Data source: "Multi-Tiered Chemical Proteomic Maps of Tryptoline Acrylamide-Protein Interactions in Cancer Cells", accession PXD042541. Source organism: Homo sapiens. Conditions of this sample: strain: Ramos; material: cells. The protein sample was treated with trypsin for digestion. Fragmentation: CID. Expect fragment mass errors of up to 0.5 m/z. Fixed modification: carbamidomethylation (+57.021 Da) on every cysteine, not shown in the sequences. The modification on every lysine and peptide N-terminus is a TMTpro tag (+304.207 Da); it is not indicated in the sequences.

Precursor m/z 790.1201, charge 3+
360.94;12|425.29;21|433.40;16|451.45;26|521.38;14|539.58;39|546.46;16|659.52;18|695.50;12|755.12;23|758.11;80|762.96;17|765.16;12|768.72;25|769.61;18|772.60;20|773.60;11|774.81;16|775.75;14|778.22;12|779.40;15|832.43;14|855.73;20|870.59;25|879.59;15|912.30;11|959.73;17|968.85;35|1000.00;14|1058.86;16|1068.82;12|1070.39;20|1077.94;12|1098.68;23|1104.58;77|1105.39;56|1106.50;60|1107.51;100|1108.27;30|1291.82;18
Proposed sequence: QLLSSQNTDLDELRK, secure
Modified residues: only the fixed ones
Calculated mass: 2367.3255 Da
Precursor mass error: +5.5 ppm
Explained intensity: 26%
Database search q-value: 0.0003
Species: Homo sapiens
Neutral mass: 2367.338 Da
Fragment ions:
360.94	y3²⁺
433.40	b1
451.45	y1
539.58	y6²⁺
546.46	b2
659.52	b3
695.50	y9-H2O²⁺
768.72	y10²⁺
855.73	y12²⁺
912.30	y13²⁺
959.73	b14²⁺ or y14-H2O²⁺
968.85	y14²⁺
1291.82	b9